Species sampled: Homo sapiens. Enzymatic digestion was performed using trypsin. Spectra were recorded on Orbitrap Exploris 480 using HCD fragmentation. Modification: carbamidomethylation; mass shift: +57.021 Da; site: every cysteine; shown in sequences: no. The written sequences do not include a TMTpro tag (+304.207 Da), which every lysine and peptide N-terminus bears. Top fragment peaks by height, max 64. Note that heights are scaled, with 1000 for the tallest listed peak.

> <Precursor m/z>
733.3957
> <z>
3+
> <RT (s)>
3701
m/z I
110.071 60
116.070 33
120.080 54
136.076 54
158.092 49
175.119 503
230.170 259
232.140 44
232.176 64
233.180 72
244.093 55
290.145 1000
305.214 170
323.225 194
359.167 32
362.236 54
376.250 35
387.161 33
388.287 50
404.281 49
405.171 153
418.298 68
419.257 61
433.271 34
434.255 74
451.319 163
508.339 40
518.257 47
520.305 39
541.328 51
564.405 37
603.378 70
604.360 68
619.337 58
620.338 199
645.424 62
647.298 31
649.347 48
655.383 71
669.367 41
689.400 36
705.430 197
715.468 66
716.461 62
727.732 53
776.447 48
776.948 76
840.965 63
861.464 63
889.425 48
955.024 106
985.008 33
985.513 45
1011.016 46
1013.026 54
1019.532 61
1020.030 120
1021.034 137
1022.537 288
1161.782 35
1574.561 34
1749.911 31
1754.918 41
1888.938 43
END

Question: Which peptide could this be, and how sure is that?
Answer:
1) TNEKVELQ[+0.9840]ELN[+0.9840]DR - secure

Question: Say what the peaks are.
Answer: 175.119 y1; 290.145 y2; 405.171 y3; 518.257 y4; 647.298 y5; 889.425 y7; 520.305 b2; 649.347 b3; 541.328 b4²⁺; 655.383 b6²⁺; 776.447 b8²⁺; 840.965 b9²⁺; 955.024 b11²⁺; 158.092 y1-NH3; 387.161 y3-H2O; 305.214 cleaved tag; 776.948 b8²⁺ M+1